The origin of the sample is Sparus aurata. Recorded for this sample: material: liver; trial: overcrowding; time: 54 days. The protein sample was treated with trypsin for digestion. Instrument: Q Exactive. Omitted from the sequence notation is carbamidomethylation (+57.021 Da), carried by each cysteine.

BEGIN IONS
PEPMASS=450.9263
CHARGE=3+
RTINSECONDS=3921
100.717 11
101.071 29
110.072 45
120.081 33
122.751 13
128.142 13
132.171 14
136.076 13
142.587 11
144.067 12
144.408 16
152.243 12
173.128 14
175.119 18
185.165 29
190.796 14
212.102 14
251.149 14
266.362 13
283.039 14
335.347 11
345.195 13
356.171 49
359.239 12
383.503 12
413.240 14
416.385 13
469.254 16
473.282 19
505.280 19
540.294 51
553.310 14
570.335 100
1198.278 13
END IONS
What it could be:
* FAHLAIQPNLAR 99%
Chemical formula: C62H99N19O15; Mass error: +0.2 ppm; Neutral mass: 1349.757 Da
Fragment assignments: Q immonium (101.071), H immonium (110.072), F immonium (120.081), y1 (175.119), PN internal (212.102), HL internal (251.149), b3 (356.171), y3 (359.239), b4 (469.254), y4 (473.282), b5 (540.294), b10(2+) (553.310), y5 (570.335)